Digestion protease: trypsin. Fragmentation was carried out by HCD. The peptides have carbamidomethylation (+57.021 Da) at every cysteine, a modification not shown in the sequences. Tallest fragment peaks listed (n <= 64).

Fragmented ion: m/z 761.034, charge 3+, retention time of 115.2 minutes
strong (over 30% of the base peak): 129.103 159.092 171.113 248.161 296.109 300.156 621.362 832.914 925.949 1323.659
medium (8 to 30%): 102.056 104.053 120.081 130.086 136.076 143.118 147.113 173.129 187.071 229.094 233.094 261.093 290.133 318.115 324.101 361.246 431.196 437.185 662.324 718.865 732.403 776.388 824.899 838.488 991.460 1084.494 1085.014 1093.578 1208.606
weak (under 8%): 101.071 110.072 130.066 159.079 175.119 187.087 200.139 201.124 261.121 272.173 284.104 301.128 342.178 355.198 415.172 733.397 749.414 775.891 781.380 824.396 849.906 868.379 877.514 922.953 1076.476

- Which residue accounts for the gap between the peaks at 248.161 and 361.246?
  Peak-to-peak difference 113.085; matches leucine or isoleucine (L/I), residue mass 113.084.

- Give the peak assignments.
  {"imm Q": 101.071, "imm E": 102.056, "imm M": 104.053, "y1-H2O+": 129.103, "y1-NH3+": 130.086, "imm Y": 136.076, "a2+": 143.118, "y1+": 147.113, "imm W": 159.092, "b2+": 171.113, "GE internal": 187.071, "NN internal": 229.094, "y2+": 248.161, "PY internal": 261.121, "b3+": 300.156, "WN internal": 301.128, "NNL internal": 342.178, "y3+": 361.246, "WNN internal": 415.172, "b4+": 431.196, "y5+": 621.362, "y11++": 662.324, "y12++": 718.865, "y6+": 749.414, "y13++": 775.891, "y13++ isotope": 776.388, "y14-NH3++": 824.396, "y14++": 832.914, "y7+": 877.514, "y15++": 925.949, "y16++": 991.460, "y18++": 1084.494, "y9+": 1093.578, "y10+": 1208.606, "y11+": 1323.659}

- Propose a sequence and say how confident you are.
  LGEMWNNLN[Deamidated]DSEKQPYITK, almost certain, 99%

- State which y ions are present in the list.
  y1, y2, y3, y5, y6, y7, y9, y10, y11, y12, y13, y14, y15, y16 and y18.